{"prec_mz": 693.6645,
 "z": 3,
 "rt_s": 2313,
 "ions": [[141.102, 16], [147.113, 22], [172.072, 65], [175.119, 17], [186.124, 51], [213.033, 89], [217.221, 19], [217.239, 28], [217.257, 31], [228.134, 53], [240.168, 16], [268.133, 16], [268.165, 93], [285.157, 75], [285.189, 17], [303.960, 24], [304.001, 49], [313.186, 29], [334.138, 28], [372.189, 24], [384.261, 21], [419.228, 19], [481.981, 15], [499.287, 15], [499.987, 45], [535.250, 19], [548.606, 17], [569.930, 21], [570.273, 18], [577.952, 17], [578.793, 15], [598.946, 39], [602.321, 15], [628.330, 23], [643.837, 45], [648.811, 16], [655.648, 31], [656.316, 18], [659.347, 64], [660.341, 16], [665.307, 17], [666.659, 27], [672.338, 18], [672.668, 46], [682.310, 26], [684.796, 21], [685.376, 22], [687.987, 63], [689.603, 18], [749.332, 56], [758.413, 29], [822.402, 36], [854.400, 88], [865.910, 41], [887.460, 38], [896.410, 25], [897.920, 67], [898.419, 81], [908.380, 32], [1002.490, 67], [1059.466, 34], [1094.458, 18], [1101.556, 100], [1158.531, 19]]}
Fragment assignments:
| m/z | ion |
|---|---|
| 147.11 | y(1) |
| 535.25 | y(4) |
| 268.13 | y(4)(2+) |
| 749.33 | y(13)(2+) |
| 854.40 | y(15)(2+) |
| 897.92 | y(16)(2+) |
| 598.95 | y(16)(3+) |
| 655.65 | y(18)(3+) |
| 172.07 | b(2) |
| 285.16 | b(3) |
| 372.19 | b(4) |
| 822.40 | y(15)-CH4SO(2+) |
| 687.99 | parent-NH3(3+) |
| 898.42 | y(16)(2+) 13C |
Best match: NGLSPLHM[Oxidation]AAQGDHVEC[Carbamidomethyl]VK
Confidence in the match: 0.90
Elemental formula: C86H139N27O29S2 | Error: +2.1 ppm | Share of listed intensity explained: 30% | Bonds covered: 7 of 18 | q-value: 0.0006 | From protein: Ankyrin 2 (ANK2, A0AAA9T728) | Position in protein: 348-366 | Species: Bos taurus | Residues whose order the peaks leave open: P5-L6, H7-V15, E16-V18

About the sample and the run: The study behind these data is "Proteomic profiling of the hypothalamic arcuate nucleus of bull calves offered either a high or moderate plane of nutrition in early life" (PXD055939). Sample: Bos taurus. Tissue homogenised with beads, protein extracted and digested with the PreOmics iST kit; peptides in 3% acetonitrile/0.1% formic acid analysed by label-free nanoLC-MS/MS on an M-Class UPLC coupled to a Q Exactive HF-X; MaxQuant/Andromeda search. Conditions of this sample: material: hypothalamic arcuate nucleus. Digestion of the proteins employed trypsin. Tandem mass spectra were obtained by HCD.